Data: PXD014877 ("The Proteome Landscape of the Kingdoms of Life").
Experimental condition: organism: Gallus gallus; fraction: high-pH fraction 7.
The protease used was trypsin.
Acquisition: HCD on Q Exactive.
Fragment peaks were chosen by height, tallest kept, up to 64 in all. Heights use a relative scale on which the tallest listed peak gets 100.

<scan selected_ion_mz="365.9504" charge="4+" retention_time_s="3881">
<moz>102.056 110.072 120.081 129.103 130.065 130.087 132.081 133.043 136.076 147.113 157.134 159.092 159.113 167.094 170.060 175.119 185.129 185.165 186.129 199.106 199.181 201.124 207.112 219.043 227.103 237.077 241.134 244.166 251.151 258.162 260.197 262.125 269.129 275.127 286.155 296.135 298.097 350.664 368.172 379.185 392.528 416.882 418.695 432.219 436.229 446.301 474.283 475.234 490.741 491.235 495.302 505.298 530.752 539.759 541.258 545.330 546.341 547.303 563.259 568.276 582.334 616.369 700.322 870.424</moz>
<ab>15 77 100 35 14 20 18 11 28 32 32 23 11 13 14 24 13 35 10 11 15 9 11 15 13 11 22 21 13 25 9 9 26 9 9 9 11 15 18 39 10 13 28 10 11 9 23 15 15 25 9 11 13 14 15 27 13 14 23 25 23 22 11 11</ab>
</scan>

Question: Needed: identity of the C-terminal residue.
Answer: Residue: arginine (R).

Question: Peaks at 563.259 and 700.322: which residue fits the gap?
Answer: Gap 137.063: histidine (H), residue mass 137.059.

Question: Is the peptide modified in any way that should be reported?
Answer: No, nothing to report.

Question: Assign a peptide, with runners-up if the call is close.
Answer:
1. LVLHQGIHMQER, probability 99%

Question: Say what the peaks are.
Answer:
m/z 102.056: E immonium
m/z 110.072: H immonium
m/z 175.119: y1
m/z 185.165: a2
m/z 286.155: y2-H2O
m/z 350.664: y5 2+
m/z 379.185: y9 3+
m/z 416.882: y10 3+
m/z 432.219: y3
m/z 436.229: internal LHQG
m/z 490.741: y8-H2O 2+
m/z 491.235: y8-NH3 2+
m/z 563.259: y4
m/z 568.276: y9 2+
m/z 700.322: y5
m/z 870.424: y7

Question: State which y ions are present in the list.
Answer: y1, y3, y4, y5, y7, y9 and y10.

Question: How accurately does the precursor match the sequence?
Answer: The error is +0.5 ppm, given a calculated m/z of 365.9502.

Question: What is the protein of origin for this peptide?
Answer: Zinc finger protein 212 (ZNF212, A0A8V1AFJ1, Gallus gallus), residues 505 to 516.

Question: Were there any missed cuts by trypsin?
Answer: None present.